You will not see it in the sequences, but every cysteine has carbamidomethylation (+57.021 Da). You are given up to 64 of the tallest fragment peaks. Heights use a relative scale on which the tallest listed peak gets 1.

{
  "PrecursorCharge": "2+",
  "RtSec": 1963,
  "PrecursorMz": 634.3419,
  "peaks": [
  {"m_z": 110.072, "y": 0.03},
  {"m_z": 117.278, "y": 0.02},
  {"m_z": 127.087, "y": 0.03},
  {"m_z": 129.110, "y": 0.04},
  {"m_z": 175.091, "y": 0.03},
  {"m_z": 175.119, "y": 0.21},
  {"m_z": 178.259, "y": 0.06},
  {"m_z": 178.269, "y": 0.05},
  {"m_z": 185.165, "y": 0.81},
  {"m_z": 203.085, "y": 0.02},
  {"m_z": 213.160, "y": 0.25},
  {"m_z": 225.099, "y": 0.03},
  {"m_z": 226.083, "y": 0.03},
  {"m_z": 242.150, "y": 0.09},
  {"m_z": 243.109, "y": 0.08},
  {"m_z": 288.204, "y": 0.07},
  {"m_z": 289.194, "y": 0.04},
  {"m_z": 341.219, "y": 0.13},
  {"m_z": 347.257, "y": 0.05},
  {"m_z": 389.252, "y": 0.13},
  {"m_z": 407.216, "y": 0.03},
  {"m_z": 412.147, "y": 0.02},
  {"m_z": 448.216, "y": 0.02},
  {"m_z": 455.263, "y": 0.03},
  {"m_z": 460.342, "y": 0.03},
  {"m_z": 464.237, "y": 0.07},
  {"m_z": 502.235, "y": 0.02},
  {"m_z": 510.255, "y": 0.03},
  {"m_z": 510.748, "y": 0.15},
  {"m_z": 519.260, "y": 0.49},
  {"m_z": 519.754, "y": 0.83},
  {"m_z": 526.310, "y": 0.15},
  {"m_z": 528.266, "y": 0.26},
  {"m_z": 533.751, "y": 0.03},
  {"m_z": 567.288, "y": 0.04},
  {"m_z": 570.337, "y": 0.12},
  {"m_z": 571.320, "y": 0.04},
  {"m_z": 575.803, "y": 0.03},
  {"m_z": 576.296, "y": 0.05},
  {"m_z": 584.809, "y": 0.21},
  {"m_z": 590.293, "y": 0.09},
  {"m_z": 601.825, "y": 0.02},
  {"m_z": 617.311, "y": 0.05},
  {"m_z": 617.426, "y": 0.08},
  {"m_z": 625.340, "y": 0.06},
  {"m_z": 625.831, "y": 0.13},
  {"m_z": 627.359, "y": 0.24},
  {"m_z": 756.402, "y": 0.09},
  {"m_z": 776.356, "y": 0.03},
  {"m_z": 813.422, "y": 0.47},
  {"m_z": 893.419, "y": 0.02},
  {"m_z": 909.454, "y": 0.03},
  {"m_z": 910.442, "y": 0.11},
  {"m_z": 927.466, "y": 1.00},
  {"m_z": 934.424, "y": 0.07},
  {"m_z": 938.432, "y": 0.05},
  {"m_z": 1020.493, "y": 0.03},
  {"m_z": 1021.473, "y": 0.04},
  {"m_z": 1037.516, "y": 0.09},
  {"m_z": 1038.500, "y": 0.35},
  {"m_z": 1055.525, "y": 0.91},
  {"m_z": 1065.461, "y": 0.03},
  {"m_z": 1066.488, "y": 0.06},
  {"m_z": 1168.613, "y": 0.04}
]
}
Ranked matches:
1. VIQNGETHTIR [0.99]
PTMs: none
Precursor error: +0.9 ppm
Explained intensity: 84%
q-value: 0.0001
From protein: LPS-assembly protein LptD (lptD, Q2KA81)
Residues: 186-196
Marked peaks: Imm-H 110.072, y1 175.119, a2 185.165, b2 213.160, IQ internal 242.150, QN internal 243.109, y2 288.204, b3 341.219, y3 389.252, y7^2 407.216, b4 455.263, y8^2 464.237, y9-H2O^2 519.260, y9-NH3^2 519.754, y4 526.310, y9^2 528.266, y10-H2O^2 575.803, y10-NH3^2 576.296, y10^2 584.809, precursor-H2O^2 625.340, precursor-NH3^2 625.831, y5 627.359, y6 756.402, y7 813.422, y8-H2O 909.454, y8-NH3 910.442, y8 927.466, y9-H2O 1037.516, y9-NH3 1038.500, y9 1055.525, y10 1168.613

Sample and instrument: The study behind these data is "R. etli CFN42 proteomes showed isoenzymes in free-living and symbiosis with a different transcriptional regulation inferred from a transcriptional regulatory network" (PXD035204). This sample is of Rhizobium etli CFN 42 origin. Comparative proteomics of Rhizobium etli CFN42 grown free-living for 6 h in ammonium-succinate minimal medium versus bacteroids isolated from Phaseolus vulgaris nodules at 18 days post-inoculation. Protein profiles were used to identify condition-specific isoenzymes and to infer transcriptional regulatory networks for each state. Conditions of this sample: strain: CFN42; material: free-living cells; setting: free-living culture; time: 6 h growth; medium: minimal medium with ammonium chloride and succinate. Peptides were produced with trypsin as the protease. Data were collected with HCD fragmentation on LTQ.